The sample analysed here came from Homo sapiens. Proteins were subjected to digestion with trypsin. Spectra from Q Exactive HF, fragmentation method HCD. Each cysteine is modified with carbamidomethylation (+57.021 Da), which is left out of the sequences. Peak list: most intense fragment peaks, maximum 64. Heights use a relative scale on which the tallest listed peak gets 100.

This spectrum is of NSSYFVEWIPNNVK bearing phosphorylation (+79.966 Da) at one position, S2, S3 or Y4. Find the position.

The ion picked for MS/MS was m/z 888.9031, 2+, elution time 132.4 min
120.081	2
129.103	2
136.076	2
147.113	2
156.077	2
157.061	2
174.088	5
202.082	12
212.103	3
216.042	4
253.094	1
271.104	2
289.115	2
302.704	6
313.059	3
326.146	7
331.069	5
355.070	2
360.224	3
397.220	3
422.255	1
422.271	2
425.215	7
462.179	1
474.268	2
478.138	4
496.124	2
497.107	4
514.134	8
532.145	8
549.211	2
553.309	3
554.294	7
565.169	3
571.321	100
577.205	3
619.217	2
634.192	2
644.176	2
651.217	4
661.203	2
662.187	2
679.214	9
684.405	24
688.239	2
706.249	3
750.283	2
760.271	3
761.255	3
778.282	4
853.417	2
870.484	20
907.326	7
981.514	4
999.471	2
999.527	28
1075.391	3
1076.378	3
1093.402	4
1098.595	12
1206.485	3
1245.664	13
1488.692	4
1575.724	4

Modification at Y4 explains b3 at 289.115 and y11 at 1488.692; modification at S3 does not. Fits Y4, not S2: b2 at 202.082, y11 at 1488.692 and y12 at 1575.724. The peptide is NSSY[Phospho]FVEWIPNNVK, with the modification on Y4.

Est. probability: 0.99
Annotated peaks: 147.113 (y1), 360.224 (y3), 474.268 (y4), 571.321 (y5), 684.405 (y6), 870.484 (y7), 999.527 (y8), 1098.595 (y9), 1245.664 (y10), 1488.692 (y11), 1575.724 (y12), 202.082 (b2), 289.115 (b3), 532.145 (b4), 679.214 (b5), 778.282 (b6), 907.326 (b7), 1093.402 (b8), 1206.485 (b9), 129.103 (y1-H2O), 554.294 (y5-NH3), 981.514 (y8-H2O), 271.104 (b3-H2O), 514.134 (b4-H2O), 661.203 (b5-H2O), 662.187 (b5-NH3), 760.271 (b6-H2O), 761.255 (b6-NH3), 1075.391 (b8-H2O), 1076.378 (b8-NH3), 174.088 (a2), 651.217 (a5), 750.283 (a6), 212.103 (internal PN), 313.059 (internal SY[Phospho]-H2O), 326.146 (internal PNN), 331.069 (internal SY[Phospho]), 425.215 (internal PNNV), 478.138 (internal SY[Phospho]F), 565.169 (internal SSY[Phospho]F), 577.205 (internal SY[Phospho]FV), 619.217 (internal Y[Phospho]FVE), 120.081 (imm(F)), 136.076 (imm(Y)), 216.042 (imm(Y(ph)))